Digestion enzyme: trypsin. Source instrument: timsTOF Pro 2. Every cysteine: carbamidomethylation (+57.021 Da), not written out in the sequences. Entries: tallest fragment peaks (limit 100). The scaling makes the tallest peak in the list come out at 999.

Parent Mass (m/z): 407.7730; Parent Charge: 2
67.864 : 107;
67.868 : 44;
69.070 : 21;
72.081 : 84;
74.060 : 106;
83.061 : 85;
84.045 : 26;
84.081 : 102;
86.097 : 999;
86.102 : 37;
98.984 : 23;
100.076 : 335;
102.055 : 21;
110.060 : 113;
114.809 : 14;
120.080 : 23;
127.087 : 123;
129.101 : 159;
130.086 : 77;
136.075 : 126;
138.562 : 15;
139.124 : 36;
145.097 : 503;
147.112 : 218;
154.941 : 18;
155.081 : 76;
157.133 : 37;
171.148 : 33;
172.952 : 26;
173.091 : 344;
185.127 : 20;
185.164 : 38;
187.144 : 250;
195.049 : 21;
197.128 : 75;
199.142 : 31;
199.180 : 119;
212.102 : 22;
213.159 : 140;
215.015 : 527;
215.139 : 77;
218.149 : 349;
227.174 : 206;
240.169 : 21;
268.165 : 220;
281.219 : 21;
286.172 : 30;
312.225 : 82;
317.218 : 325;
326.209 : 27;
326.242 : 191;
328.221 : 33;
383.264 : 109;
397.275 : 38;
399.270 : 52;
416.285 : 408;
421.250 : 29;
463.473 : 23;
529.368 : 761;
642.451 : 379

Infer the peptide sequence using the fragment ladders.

The neutral mass is 813.531 Da for the 2+ precursor at m/z 407.7730.

y series, read from the C-terminus, starting from water plus a proton (19.018):
y1 147.112: +128.094 = K
y2 218.149: +71.037 = A
y3 317.218: +99.069 = V
y4 416.285: +99.067 = V
y5 529.368: +113.083 = L/I
y6 642.451: +113.083 = L/I
The gap from the last y ion to the whole peptide (MH+) is 172.09, which corresponds to a gap that fits A + T (order open)

We read the b series from the N-terminus, starting from a proton (1.007):
b2 173.091: +172.084 = a gap that fits A + T (order open)
b3 286.172: +113.081 = L/I

Together the steps give [gap 172.084]LLVVAK, with each open stretch written as its mass. Read L as L or I.

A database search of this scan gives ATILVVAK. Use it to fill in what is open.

AT accounts for the 172.084 gap (calc. 172.085).
Its calculated mass is 813.532 Da, and the precursor gives 813.531.

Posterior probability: 99%
Marked peaks:
* 72.081 = imm(V)
* 74.060 = imm(T)
* 84.081 = imm(K-NH3)
* 86.097 = imm(L/I)
* 129.101 = y1-H2O
* 130.086 = y1-NH3
* 145.097 = a2
* 147.112 = y1
* 155.081 = b2-H2O
* 171.148 = VV-CO internal
* 173.091 = b2
* 185.164 = LV-CO internal
* 187.144 = TI-CO internal
* 197.128 = TI-H2O internal
* 199.142 = VV internal
* 199.180 = IL-CO internal
* 213.159 = LV internal
* 215.139 = TI internal
* 218.149 = y2
* 227.174 = IL internal
* 268.165 = b3-H2O
* 286.172 = b3
* 312.225 = LVV internal
* 317.218 = y3
* 326.242 = ILV internal
* 328.221 = TIL internal
* 383.264 = LVVA internal
* 416.285 = y4
* 529.368 = y5
* 642.451 = y6